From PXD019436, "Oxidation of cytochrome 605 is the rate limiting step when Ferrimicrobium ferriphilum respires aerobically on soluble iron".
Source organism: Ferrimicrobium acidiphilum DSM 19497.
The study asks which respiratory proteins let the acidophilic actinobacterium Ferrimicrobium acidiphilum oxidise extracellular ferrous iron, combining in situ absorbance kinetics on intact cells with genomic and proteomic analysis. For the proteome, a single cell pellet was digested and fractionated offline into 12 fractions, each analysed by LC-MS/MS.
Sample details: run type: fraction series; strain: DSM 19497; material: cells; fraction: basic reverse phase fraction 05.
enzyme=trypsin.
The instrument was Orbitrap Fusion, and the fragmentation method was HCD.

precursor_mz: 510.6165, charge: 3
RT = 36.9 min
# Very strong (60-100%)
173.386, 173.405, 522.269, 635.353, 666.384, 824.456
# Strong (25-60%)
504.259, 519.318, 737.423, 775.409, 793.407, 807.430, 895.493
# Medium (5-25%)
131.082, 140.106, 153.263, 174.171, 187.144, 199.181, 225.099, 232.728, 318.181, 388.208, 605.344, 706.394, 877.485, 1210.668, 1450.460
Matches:
1) HSPSLLASAFTSLAK (99%)
PTMs: none; Formula: C69H112N18O21; Monoisotopic mass: 1528.8249 Da; Matched intensity: 64%; Cleavages seen: 7 of 14; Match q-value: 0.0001; Protein match: Gluconeogenesis factor (FEAC_13550, A0A0D8FUA0); Location: 277-291; Taxon: Ferrimicrobium acidiphilum; Precursor neutral mass: 1528.828 Da; Order taken from the database: H1-S2, P3-L5, T11-K15
Fragment matches: 225.10 b2 | 318.18 b6(2+) | 388.21 b8-H2O(2+) | 504.26 b5-H2O | 519.32 y5 | 522.27 b5 | 635.35 b6 | 666.38 y6 | 706.39 b7 | 737.42 y7 | 775.41 b8-H2O | 807.43 y8-NH3 | 824.46 y8 | 877.49 y9-H2O | 895.49 y9